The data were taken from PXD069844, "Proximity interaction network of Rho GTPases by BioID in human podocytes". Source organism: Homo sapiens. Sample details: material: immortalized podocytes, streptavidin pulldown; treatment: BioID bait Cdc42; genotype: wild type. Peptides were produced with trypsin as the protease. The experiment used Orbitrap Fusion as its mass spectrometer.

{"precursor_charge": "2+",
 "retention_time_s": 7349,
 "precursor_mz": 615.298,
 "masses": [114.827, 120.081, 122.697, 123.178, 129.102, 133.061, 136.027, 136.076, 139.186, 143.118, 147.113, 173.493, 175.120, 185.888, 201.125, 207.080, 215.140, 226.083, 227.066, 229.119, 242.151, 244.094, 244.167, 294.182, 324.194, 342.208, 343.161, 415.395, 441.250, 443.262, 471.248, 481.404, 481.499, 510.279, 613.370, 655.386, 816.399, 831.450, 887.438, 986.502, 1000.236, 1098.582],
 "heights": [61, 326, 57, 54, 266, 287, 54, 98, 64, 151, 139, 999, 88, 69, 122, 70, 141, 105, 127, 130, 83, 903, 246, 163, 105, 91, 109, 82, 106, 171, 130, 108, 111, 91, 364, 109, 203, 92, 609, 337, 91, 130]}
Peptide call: DQVAC[Carboxymethyl]LTFFK
Confidence: near certain
Calculated mass: 1228.5798 Da; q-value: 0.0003; Taxon: Homo sapiens; Order not fixed by the main ion series: D1-Q2, L6-T7
Annotated peaks:
- 244.094: b2
- 887.438: y7
- 986.502: y8
- 120.081: immonium F
- 129.102: y1-H2O
- 816.399: y6
- 294.182: y2
- 215.140: internal-LT
- 147.113: y1
- 227.066: b2-NH3
- 655.386: y5
- 343.161: b3
- 441.250: y3
- 226.083: b2-H2O